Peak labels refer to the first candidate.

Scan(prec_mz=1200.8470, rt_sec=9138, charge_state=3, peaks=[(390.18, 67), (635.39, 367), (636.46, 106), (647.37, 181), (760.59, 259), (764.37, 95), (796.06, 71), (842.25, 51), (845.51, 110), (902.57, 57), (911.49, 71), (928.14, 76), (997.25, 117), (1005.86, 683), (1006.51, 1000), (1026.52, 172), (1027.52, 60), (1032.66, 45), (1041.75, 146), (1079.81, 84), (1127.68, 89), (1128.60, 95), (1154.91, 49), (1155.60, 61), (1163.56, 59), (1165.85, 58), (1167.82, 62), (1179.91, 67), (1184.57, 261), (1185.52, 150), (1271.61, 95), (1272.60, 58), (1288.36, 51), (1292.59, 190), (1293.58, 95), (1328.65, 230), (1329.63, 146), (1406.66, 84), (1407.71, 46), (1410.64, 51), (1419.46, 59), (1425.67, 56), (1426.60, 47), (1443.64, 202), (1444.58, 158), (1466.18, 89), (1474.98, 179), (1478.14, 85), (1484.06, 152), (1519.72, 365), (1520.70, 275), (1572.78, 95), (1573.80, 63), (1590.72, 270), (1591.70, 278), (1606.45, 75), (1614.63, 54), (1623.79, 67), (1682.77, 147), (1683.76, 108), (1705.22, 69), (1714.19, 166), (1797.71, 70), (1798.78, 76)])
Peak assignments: 390.18 (b1), 635.39 (y5), 636.46 (y5 iso1), 647.37 (b3), 760.59 (b11 2+), 764.37 (y6), 796.06 (y14 2+), 845.51 (b5 or y15 2+), 902.57 (y16 2+), 911.49 (y7), 997.25 (b15-H2O 2+), 1005.86 (b15 2+), 1026.52 (y8), 1027.52 (y8 iso1), 1032.66 (y18-H2O 2+), 1041.75 (y18 2+), 1079.81 (b16 2+), 1127.68 (y9), 1163.56 (b8), 1184.57 (y10), 1185.52 (y10 iso1), 1271.61 (y11), 1272.60 (y11 iso1), 1288.36 (b21 2+), 1292.59 (b9), 1293.58 (b9 iso1), 1328.65 (y12), 1329.63 (y12 iso1), 1406.66 (b10), 1407.71 (b10 iso1), 1425.67 (y13-H2O), 1443.64 (y13), 1444.58 (y13 iso1), 1484.06 (b24 2+), 1519.72 (b11), 1520.70 (b11 iso1), 1590.72 (y14), 1591.70 (y14 iso1), 1606.45 (y28 2+), 1682.77 (b12), 1683.76 (b12 iso1), 1714.19 (b28 2+), 1797.71 (b13), 1798.78 (b13 iso1)
Ranking:
  [+229.1629]-C[+57.0215]PC[+57.0215]PTC[+57.0215]GTENIYDNVFDGSGTDM[+15.9949]EPSLYR: 0.99
PTMs: a TMT 6/10/11-plex tag on the N-terminus, carbamidomethylation on C1, carbamidomethylation on C3, carbamidomethylation on C6 and oxidation on M23
Chemical formula: C147[13C]4H227N38[15N]O55S4
Calculated mass: 3599.5152 Da
Explained intensity: 74%
Bond coverage: 19 of 28
Protein: DNA polymerase alpha catalytic subunit (POLA1, P09884)
Taxon: Homo sapiens
Measured neutral mass: 3599.519 Da
Residues whose order the peaks leave open: P2-C3, P4-T8, N14-V15, P25-Y28

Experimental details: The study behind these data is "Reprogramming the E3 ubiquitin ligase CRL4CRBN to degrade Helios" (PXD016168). Sample species: Homo sapiens. Sample details: run type: fraction series; strain: Jurkat; material: cells; health: T-cell acute lymphoblastic leukemia cell line; time: 4 hours; tmt channels: vehicle (DMSO) x3, ALV1 1 µM, ALV2 1 µM; fraction: 15. The sample was digested using trypsin. Acquired on Orbitrap Fusion Lumos with CID. Fragments were measured at unit resolution, so match them within 0.5 m/z.